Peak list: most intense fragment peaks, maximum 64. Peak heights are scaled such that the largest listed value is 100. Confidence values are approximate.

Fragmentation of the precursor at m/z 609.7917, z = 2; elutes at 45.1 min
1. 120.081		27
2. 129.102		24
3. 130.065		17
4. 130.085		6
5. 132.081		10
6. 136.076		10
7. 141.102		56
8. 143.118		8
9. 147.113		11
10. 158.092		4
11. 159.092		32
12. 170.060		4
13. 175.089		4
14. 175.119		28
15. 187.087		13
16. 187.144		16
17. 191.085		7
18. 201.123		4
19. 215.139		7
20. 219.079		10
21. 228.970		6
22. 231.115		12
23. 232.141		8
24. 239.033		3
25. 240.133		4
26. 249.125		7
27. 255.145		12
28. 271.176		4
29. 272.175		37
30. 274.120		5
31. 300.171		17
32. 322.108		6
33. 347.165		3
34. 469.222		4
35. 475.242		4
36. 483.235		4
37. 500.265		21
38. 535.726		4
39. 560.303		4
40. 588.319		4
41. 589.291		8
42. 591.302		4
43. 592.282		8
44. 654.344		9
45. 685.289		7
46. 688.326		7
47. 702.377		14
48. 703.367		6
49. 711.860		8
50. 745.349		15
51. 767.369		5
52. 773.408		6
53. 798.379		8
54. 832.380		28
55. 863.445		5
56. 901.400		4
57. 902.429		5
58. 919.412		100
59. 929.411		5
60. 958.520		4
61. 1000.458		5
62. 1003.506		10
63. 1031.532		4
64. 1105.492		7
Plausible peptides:
- LWSSGGMPMPR: 99%
Modified residues: none | Formula: C53H83N15O14S2 | Explained intensity: 43% | Bonds covered: 8 of 10 | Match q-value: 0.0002 | Measured neutral mass: 1217.569 Da
Peak annotations: 175.119: y1, 272.175: y2, 500.265: y4, 688.326: y6, 745.349: y7, 832.380: y8, 919.412: y9, 1105.492: y10, 300.171: b2, 158.092: y1-17, 255.145: y2-17, 483.235: y4-17, 901.400: y9-18, 274.120: int WS, 159.092: imm. W

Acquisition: Protein digestion was performed with trypsin. These are HCD spectra acquired on Orbitrap Exploris 480.